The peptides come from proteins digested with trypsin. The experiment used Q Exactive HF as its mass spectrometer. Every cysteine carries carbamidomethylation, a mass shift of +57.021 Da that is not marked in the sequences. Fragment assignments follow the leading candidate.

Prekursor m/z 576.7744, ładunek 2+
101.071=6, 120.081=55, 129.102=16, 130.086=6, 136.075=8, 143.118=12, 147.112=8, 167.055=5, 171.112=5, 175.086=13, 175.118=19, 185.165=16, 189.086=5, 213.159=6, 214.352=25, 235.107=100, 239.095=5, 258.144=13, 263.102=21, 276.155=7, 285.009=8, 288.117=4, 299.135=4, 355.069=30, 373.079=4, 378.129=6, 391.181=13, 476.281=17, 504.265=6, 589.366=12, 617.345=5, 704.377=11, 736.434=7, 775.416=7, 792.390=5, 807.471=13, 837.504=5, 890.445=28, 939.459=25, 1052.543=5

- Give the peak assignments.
  y1 +K = 147.112, y2 +E = 276.155, y3 +D = 391.181, y4 +L = 504.265, y5 +L = 617.345, y6 +S = 704.377, y7 +A = 775.416, y8 +D = 890.445, b2 +DF = 263.102, b3 +D = 378.129, y1-H2O = 129.102, y1-NH3 = 130.086, y2-H2O = 258.144, a2 = 235.107, imm. F = 120.081

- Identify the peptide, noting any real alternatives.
  DFDASLLDEK, probability 0.99

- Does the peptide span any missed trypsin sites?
  Zero missed sites.